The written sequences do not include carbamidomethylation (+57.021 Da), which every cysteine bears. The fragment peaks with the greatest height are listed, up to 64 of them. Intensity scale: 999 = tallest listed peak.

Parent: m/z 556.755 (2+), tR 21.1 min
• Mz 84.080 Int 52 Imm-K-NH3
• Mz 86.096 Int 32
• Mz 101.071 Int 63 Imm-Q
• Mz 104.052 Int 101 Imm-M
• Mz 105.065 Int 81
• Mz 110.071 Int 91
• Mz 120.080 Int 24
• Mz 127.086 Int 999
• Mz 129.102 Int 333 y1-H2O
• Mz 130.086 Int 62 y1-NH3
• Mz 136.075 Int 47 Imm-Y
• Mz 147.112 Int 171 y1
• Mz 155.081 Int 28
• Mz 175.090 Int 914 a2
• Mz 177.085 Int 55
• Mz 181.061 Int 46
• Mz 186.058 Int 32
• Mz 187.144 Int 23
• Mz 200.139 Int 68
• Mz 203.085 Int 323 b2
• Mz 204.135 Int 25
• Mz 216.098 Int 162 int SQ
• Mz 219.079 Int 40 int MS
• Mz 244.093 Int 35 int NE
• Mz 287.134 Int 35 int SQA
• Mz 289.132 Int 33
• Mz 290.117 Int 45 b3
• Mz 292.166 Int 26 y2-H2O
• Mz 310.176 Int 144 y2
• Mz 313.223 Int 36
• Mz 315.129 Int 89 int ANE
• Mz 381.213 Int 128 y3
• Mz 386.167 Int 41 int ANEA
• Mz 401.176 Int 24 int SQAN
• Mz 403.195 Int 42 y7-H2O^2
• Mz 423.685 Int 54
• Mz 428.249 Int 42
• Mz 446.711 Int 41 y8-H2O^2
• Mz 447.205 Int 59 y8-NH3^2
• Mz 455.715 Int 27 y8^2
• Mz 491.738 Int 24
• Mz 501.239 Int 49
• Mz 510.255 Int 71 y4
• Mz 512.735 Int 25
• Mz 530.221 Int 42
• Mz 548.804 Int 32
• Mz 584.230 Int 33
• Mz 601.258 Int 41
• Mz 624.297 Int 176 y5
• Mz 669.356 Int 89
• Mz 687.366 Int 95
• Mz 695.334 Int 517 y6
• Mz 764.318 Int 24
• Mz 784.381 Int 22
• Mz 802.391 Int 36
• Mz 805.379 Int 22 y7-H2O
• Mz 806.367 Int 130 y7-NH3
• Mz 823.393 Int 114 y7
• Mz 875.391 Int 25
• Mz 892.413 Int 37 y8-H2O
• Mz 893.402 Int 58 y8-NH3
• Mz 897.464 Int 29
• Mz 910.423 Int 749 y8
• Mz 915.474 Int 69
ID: AMSQANEAYK, confident
Chemical formula: C46H73N13O17S
Calculated mass: 1111.4968 Da
Bond coverage: 8 of 9
Observed mass: 1111.495 Da
Order not shown by the fragments: A1-M2

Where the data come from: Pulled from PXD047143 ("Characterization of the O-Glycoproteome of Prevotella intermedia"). The material is from Prevotella intermedia ATCC 25611 = DSM 20706. Recorded for this sample: strain: ATCC 25611. Protease for the digest: trypsin. The instrument used was Orbitrap Fusion Lumos.